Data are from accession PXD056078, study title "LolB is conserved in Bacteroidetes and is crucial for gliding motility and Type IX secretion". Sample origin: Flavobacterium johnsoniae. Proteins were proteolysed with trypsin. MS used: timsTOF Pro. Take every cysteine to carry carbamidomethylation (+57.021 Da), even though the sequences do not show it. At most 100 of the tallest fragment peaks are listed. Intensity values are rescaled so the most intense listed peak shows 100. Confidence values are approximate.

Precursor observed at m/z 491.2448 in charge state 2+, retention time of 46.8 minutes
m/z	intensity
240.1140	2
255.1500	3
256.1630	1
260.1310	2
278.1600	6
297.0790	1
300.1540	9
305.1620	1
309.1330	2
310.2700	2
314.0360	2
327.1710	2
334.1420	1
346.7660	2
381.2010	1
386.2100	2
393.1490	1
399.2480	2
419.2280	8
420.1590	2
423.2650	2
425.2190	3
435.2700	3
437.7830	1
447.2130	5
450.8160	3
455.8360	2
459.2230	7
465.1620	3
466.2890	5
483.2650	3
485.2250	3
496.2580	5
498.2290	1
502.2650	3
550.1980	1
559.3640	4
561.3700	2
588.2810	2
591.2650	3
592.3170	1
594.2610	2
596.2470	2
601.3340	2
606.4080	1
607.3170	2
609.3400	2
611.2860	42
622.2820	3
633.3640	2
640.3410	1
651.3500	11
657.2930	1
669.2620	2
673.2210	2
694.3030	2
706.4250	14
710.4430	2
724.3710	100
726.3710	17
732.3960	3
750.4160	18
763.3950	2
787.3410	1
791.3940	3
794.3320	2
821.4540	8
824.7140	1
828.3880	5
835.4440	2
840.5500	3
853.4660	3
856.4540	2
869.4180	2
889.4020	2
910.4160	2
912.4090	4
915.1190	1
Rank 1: AWLDAFMK (confidence 0.98)
Calculated monoisotopic mass: 980.4790 Da; Error: -4.0 ppm; Explained intensity: 43%; Bonds covered: 4 of 7; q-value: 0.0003; Protein: Exodeoxyribonuclease III Xth (Fjoh_0832, A5FLQ0); Location: 176-183; Neutral mass: 980.475 Da; Stretches of unproven order: A1-W2, F6-K8
Explained peaks:
425.2190,y_3 +FMK
496.2580,y_4 +A
611.2860,y_5 +D
724.3710,y_6 +L
594.2610,y_5-NH3
447.2130,y_7-NH3++
240.1140,b_2-H2O
300.1540,LDA internal
334.1420,DAF internal